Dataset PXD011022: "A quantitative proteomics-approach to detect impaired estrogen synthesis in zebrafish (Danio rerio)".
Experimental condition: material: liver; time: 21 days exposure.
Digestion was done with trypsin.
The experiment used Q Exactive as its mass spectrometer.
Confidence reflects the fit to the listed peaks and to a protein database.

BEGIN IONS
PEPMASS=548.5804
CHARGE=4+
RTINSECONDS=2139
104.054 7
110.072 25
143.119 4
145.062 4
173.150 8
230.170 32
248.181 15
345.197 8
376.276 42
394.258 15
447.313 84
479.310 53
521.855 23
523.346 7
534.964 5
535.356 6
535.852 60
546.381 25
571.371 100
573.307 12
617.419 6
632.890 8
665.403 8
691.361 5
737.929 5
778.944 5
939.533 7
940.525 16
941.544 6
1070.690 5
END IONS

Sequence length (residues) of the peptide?
Residues: 16.

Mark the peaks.
- 571.371: b7 2+
- 447.313: y2
- 535.852: b6 2+
- 479.310: b5 2+
- 376.276: y1
- 230.170: whole tag
- 546.381: y3
- 394.258: b3 2+
- 665.403: b9 2+
- 104.054: Imm-M
- 617.419: y4
- 1070.690: b6
- 778.944: b12-H2O 2+
- 145.062: GS internal

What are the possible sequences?
[TMT6plex]-K[TMT6plex]AEIGIAMGSGTAVAK[TMT6plex]
Chance of being right: 0.99

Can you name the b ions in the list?
b3, b5, b6, b7 and b9.